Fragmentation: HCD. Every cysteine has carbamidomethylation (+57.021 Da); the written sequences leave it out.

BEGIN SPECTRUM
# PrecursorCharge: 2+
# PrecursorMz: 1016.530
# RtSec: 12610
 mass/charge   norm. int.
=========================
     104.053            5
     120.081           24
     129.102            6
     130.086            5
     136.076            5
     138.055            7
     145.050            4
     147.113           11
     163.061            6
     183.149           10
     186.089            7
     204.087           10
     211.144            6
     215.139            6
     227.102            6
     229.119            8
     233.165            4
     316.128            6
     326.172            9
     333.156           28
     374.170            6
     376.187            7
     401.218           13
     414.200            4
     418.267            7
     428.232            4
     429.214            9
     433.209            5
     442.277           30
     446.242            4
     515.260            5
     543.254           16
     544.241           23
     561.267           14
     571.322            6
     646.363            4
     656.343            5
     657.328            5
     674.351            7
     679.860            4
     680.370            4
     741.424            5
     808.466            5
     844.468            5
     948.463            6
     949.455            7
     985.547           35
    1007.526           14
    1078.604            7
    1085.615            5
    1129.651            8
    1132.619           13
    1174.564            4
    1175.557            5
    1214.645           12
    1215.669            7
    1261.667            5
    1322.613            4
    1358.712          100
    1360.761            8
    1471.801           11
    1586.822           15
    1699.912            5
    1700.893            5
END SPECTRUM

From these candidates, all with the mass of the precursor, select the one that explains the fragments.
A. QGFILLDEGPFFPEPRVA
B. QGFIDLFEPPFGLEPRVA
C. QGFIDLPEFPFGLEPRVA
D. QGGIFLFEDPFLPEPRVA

C.

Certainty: 99%
Fragment ions:
  442.28 y4
  571.32 y5
  741.42 y7
  985.55 y9
  1132.62 y10
  1261.67 y11
  1358.71 y12
  679.86 y12(2+)
  1471.80 y13
  1586.82 y14
  1699.91 y15
  186.09 b2
  333.16 b3
  446.24 b4
  561.27 b5
  674.35 b6
  316.13 b3-NH3
  428.23 b4-H2O
  429.21 b4-NH3
  543.25 b5-H2O
  544.24 b5-NH3
  656.34 b6-H2O
  657.33 b6-NH3
  1007.53 prec-H2O(2+)
  183.15 internal LP-CO
  211.14 internal LP
  227.10 internal PE
  229.12 internal ID
  326.17 internal DLP
  374.17 internal PEF
  376.19 internal FID
  433.21 internal GFID
  120.08 F immonium